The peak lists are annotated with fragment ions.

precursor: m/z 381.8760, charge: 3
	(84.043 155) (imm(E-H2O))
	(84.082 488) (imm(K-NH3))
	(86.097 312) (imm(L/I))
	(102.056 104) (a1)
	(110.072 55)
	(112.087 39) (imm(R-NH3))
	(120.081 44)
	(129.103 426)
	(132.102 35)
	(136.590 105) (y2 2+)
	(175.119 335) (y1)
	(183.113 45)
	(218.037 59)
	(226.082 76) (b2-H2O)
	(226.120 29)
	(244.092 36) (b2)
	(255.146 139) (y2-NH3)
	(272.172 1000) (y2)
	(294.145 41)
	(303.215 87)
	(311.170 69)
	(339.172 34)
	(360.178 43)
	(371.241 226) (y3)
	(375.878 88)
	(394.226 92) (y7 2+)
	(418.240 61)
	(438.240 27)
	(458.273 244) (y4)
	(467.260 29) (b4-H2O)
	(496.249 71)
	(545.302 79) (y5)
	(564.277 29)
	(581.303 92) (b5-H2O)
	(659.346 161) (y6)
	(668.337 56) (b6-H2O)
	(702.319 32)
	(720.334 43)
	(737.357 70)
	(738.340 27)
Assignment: ENIKNSSVPR
Estimated confidence: 99%
Formula: C47H82N16O17
Intensity explained: 73%
Backbone bonds with an ion: 8 of 9
Organism: Homo sapiens
Observed mass: 1142.606 Da
Stretches of unproven order: E1-N2

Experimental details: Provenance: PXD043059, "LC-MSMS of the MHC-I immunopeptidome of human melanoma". Organism: Homo sapiens. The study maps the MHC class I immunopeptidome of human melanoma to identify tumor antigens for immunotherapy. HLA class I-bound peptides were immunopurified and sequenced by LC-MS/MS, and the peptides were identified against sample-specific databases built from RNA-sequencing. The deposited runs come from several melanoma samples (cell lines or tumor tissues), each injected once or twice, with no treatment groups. The sample: extract: MHC class I immunoprecipitated peptides. Digestion enzyme: none used. Instrument for these spectra: orbitrap.